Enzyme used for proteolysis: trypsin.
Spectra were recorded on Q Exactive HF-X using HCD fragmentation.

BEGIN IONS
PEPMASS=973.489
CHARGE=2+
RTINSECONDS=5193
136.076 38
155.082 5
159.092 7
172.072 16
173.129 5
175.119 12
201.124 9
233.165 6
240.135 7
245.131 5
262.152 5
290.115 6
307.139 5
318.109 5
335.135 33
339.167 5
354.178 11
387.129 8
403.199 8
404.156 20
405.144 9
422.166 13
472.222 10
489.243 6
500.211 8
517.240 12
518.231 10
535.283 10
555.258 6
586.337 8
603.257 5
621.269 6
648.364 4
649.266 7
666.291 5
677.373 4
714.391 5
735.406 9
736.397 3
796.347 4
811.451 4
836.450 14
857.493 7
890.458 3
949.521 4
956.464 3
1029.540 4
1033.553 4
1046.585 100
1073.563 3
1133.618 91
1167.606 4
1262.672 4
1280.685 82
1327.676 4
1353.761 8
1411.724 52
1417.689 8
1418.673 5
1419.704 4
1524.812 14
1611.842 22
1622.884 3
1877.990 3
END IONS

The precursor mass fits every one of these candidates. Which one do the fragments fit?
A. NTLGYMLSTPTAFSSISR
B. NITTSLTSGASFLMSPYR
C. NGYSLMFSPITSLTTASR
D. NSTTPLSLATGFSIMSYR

Answer: C
Matches among the b and y ions: 2 for A, 1 for B, 16 for C and 1 for D.

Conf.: very strong, 99%
Peaks accounted for: 136.076 [Y immonium], 172.072 [b2], 173.129 [internal SL-CO], 175.119 [y1], 201.124 [internal SL], 245.131 [internal LM], 262.152 [y2], 307.139 [a3], 318.109 [b3-NH3], 335.135 [b3], 404.156 [b4-H2O], 405.144 [b4-NH3], 422.166 [b4], 517.240 [b5-H2O], 535.283 [y5], 648.364 [y6], 649.266 [b6-NH3], 666.291 [b6], 735.406 [y7], 836.450 [y8], 1046.585 [y10], 1133.618 [y11], 1262.672 [y12-H2O], 1280.685 [y12], 1411.724 [y13], 1524.812 [y14], 1611.842 [y15]